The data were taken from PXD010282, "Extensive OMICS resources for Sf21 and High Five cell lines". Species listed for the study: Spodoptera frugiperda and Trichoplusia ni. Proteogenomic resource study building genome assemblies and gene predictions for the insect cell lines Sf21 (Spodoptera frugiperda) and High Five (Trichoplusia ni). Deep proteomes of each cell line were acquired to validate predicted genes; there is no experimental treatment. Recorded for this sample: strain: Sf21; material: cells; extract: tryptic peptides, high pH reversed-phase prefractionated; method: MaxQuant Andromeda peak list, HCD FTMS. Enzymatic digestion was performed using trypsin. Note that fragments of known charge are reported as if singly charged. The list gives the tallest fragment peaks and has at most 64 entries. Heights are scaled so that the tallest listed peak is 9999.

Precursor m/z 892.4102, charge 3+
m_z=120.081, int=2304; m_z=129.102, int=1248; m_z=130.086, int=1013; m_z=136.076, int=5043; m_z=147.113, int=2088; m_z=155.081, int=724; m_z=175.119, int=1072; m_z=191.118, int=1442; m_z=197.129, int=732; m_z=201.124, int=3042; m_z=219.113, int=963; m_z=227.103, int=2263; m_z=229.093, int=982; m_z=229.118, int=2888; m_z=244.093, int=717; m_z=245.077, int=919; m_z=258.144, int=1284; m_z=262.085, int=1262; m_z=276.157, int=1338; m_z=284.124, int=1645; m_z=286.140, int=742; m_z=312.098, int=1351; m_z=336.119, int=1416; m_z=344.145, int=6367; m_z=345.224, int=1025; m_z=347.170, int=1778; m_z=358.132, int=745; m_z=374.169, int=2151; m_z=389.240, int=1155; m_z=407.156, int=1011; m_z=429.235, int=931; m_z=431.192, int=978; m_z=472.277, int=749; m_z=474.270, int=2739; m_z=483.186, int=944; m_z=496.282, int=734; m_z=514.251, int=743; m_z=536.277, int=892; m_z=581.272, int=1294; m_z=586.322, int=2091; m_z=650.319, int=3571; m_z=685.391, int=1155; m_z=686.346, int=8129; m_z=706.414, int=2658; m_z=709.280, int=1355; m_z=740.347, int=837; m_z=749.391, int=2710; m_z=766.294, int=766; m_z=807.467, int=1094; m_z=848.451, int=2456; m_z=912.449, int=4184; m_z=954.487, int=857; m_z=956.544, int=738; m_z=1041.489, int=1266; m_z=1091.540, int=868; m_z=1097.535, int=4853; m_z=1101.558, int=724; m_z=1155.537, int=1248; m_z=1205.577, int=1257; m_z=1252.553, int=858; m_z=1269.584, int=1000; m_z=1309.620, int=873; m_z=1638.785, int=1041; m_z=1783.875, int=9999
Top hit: VEDLGPEFGYDALNNEYVNM[+15.9949]IEK, probability 0.99
Formula: C118H175N27O42S
Calculated mass: 2674.2109 Da
Precursor mass error: -0.8 ppm
Matched intensity: 54%
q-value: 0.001
Measured neutral mass: 2674.209 Da
Residues the ladder does not order: V1-E2, L4-G5, P6-E7, F8-L13
Identified fragments: {"F immonium": 120.081, "y1-H2O": 129.102, "y1-NH3": 130.086, "Y immonium": 136.076, "y1": 147.113, "a2": 201.124, "b2": 229.118, "y2-H2O": 258.144, "y2": 276.157, "int GPE": 284.124, "int DLG": 286.140, "int GYD": 336.119, "b3": 344.145, "int PEF": 374.169, "y3": 389.240, "int NEY": 407.156, "int GPEF": 431.192, "y4-CH4SO": 472.277, "int FGYD": 483.186, "b5": 514.251, "y4": 536.277, "y5-CH4SO": 586.322, "y5": 650.319, "y6-CH4SO": 685.391, "int PEFGYD": 709.280, "b7": 740.347, "y6": 749.391, "y7-CH4SO": 848.451, "y7": 912.449, "y8": 1041.489, "y9-CH4SO": 1091.540, "y9": 1155.537, "y10-CH4SO": 1205.577, "y10-NH3": 1252.553, "y10": 1269.584}